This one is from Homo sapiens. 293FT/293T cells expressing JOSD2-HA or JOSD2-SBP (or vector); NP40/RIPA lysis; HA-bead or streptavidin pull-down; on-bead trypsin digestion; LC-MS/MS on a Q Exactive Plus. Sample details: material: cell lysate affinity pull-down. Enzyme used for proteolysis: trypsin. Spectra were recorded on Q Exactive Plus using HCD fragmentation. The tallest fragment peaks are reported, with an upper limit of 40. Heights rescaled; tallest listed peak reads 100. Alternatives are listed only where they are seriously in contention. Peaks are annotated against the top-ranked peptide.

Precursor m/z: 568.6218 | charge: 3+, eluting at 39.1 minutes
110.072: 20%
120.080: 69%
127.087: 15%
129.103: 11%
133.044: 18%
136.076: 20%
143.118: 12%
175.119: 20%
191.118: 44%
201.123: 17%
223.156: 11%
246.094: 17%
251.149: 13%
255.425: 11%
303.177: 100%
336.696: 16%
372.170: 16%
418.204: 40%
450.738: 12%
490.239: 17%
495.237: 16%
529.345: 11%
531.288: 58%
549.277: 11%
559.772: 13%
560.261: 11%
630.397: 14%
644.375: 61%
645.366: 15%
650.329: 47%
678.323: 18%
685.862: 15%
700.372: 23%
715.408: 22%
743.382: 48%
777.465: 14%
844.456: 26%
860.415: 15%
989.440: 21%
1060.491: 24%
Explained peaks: y1 at 175.119, y2 at 303.177, y3 at 418.204, y4 at 531.288, y5 at 644.375, y6 at 715.408, y7 at 844.456, y11^2 at 685.862, y12^2 at 743.382, b4 at 490.239, b6 at 700.372, b7 at 860.415, b8 at 989.440, b8^2 at 495.237, b9 at 1060.491, a2 at 191.118, imm(F) at 120.080, imm(C(cam)) at 133.044
Rank 1: AFDRPIC[Carbamidomethyl]EALLDQR
Confidence: 99%
Backbone bonds with an ion: 11 of 13 | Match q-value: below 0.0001 | Protein: Endonuclease 8-like 1 (NEIL1, Q96FI4) | Location: 156-169 | Observed mass: 1702.844 Da | Stretches of unproven order: A1-F2, P5-I6